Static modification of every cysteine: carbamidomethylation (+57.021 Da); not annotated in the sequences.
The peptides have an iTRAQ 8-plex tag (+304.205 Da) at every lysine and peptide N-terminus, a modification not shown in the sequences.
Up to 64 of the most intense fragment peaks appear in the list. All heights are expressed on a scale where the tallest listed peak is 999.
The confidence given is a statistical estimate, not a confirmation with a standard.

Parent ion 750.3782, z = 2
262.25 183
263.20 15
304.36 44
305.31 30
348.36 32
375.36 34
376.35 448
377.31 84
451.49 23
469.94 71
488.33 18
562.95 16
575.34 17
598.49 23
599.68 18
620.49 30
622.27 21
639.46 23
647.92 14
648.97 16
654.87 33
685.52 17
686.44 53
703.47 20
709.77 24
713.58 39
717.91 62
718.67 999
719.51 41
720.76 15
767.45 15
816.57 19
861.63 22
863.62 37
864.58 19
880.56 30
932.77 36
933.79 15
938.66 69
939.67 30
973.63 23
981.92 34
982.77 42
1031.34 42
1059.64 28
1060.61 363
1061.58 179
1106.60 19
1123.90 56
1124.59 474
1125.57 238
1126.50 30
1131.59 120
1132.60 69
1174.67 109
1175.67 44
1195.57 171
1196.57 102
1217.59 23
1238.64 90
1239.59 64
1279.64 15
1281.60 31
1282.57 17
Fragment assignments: {"y2 +SR": 262.25, "y3 +D": 377.31, "y5 +M[Oxidation]D": 639.46, "y7 +LQ": 880.56, "y9 +PF": 1124.59, "b1 +A": 376.35, "b3 +PF": 620.49, "b5 +LQ": 861.63, "b8 +M[Oxidation]DD": 1238.64, "y5-NH3": 622.27, "a1": 348.36, "y9 iso1": 1125.57, "b8 iso1": 1239.59}
Hits:
* APFLQM[Oxidation]DDSR, high
Modifications: oxidation on M6
Precursor mass error: +1.7 ppm
Cleavages seen: 5 of 9
Protein match: Alpha-mannosidase (Man2a2, A0A0G2JWG1)
Position in protein: 620-629
Precursor neutral mass: 1498.742 Da
Residues the ladder does not order: P2-F3, L4-Q5, M6-D7, S9-R10

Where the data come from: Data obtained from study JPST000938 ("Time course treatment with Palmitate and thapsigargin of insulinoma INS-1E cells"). Biological source: Rattus rattus. Sample conditions: material: INS-1E insulinoma cells; strain: INS-1E. The protease used was trypsin. MS2 spectra: CID, acquired on LTQ Orbitrap Velos. The fragment scans are low resolution (about ±0.5 m/z).